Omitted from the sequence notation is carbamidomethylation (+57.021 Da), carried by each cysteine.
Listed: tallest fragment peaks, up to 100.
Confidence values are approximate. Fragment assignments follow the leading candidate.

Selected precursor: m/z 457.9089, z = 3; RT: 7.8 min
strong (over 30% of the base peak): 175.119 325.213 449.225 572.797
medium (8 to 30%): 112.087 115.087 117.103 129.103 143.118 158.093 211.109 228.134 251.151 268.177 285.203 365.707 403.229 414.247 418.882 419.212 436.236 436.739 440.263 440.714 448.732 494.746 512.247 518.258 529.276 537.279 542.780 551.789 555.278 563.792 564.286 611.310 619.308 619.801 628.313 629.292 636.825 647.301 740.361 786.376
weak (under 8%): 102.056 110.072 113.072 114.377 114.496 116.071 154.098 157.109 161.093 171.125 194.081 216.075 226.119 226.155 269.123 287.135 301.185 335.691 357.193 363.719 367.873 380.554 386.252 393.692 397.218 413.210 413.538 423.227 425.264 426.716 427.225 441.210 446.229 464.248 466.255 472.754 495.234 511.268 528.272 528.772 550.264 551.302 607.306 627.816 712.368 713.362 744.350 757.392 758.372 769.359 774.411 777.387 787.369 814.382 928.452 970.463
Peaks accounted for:
  175.119 y1+
  301.185 y4++
  365.707 y5++
  423.227 y6++
  472.754 y7++
  537.279 y8++
  572.797 y9++
  636.825 y10++
  228.134 b2+
  157.109 y1-H2O+
  158.093 y1-NH3+
  357.193 y5-NH3++
  464.248 y7-NH3++
  528.272 y8-H2O++
  528.772 y8-NH3++
  563.792 y9-H2O++
  564.286 y9-NH3++
  627.816 y10-H2O++
  628.313 y10-NH3++
  211.109 b2-NH3+
  512.247 b9-H2O++
  102.056 imm(E)
  112.087 imm(R-NH3)
Rank 1: VQAEVDENRRR
P(correct): 0.99
Modifications: none; Molecular formula: C54H94N22O20; Error: +2.5 ppm; Matched intensity: 34%; Bond coverage: 8 of 10; Measured neutral mass: 1370.705 Da; Order taken from the database: N8-R10

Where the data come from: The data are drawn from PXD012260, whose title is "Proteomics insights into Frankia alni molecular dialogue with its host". This sample is of Frankia alni ACN14a origin. Recorded for this sample: strain: ACN14a. Proteins were subjected to digestion with trypsin. Measurements were performed with Q Exactive as the instrument.